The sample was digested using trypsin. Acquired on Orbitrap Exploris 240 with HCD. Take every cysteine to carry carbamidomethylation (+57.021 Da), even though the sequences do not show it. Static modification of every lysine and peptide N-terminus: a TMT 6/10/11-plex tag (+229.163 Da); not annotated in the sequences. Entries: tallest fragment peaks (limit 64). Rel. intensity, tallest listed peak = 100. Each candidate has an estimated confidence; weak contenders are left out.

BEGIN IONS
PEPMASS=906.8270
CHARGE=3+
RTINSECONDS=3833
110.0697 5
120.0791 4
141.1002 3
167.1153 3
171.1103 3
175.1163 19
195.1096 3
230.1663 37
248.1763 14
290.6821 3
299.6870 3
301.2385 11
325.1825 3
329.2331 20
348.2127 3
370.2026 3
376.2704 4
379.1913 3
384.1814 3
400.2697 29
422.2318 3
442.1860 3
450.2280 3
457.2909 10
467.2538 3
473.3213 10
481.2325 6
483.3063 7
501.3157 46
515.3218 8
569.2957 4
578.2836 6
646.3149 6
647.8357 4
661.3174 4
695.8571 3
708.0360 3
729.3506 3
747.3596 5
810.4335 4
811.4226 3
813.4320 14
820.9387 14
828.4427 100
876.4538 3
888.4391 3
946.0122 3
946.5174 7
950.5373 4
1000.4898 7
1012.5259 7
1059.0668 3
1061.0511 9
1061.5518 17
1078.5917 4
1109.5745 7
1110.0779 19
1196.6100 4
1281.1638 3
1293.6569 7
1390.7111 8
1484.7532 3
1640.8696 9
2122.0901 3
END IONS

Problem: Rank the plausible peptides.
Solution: VATPPPSAQPWKGDPSEQLVR 99%

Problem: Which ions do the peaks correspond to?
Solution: 167.1153 is internal PP-CO | 175.1163 is y(1) | 195.1096 is internal PP | 230.1663 is intact tag | 301.2385 is a(1) | 329.2331 is b(1) | 379.1913 is internal PPPS | 384.1814 is internal PSAQ | 400.2697 is b(2) | 442.1860 is internal PSEQ | 450.2280 is internal PPPSA | 473.3213 is a(3) | 481.2325 is internal PPSAQ | 483.3063 is b(3)-H2O | 501.3157 is b(3) | 515.3218 is y(4) | 578.2836 is internal PPPSAQ | 810.4335 is y(7)-H2O | 811.4226 is y(7)-NH3 | 813.4320 is internal PWKGD | 820.9387 is y(12)^2+ | 828.4427 is y(7) | 876.4538 is y(13)-NH3^2+ | 946.0122 is b(14)^2+ | 946.5174 is b(14)^2+ M+1 | 950.5373 is b(8) | 1000.4898 is y(9) | 1012.5259 is y(16)^2+ | 1061.0511 is y(17)^2+ | 1061.5518 is y(17)^2+ M+1 | 1078.5917 is b(9) | 1109.5745 is y(18)^2+ | 1110.0779 is y(18)^2+ M+1 | 1640.8696 is y(12)

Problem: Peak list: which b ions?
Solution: b1, b2, b3, b8, b9 and b14.

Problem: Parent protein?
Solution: Tensin-2 (Tns2, Q8CGB6), residues 1171 to 1191.

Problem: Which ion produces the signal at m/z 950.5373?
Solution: The signal at m/z 950.5373 is annotated b(8): the first 8 residues (VATPPPSA), charge 1+.

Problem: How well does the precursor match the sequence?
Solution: The mass error is -11.6 ppm, as the calculated m/z is 906.8375.